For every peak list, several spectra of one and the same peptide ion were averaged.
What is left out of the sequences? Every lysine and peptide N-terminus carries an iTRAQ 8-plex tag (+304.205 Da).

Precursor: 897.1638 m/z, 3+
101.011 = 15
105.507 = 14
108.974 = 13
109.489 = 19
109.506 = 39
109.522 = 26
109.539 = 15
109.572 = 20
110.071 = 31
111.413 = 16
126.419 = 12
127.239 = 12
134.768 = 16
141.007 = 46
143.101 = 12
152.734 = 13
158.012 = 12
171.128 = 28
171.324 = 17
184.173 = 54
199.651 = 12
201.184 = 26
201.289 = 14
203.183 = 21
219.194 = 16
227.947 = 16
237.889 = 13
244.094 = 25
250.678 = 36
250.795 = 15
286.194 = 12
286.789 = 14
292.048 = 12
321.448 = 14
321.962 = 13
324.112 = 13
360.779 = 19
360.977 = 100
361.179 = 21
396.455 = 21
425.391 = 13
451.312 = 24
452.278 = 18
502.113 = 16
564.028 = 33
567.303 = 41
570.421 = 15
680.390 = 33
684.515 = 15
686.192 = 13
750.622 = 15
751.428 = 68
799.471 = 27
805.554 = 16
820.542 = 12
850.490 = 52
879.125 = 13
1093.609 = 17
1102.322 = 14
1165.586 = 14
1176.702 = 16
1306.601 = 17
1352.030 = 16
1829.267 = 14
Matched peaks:
110.071: imm(H)
451.312: y1+
452.278: b1+
567.303: b2+
680.390: b3+
751.428: b4+
799.471: y4+
850.490: b5+
Ranked matches:
* FDLAVQDVNVLLGSDPNHK (strong)
Mods: only the fixed ones
Molecular formula: C106[13C]14H193N31[15N]2O36
Bonds covered: 7 of 18
Protein: Protein CLMP1 (CLMP1, O48802)
Position in protein: 141-159
Residues whose order the peaks leave open: Q6-D15, P16-H18

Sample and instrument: Biological source: Arabidopsis thaliana. Precursor fragmentation: HCD.